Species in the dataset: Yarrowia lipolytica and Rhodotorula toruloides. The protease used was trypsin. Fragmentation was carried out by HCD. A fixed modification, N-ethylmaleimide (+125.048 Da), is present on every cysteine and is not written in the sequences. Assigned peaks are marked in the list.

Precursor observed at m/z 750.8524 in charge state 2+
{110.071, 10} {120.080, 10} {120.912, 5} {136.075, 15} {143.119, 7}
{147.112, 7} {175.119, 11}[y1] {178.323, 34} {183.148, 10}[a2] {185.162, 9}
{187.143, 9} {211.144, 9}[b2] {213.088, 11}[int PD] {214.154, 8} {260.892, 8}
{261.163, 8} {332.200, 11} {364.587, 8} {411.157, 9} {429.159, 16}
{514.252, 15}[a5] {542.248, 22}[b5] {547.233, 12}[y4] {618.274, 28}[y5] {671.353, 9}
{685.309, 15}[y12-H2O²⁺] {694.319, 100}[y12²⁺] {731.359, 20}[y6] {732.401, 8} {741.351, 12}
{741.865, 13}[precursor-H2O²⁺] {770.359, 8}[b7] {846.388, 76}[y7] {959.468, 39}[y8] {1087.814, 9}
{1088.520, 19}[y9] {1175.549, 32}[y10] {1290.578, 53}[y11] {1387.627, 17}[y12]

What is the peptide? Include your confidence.
LPDSEIDLACSGR
Match confidence: very strong

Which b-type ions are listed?
b2, b5 and b7.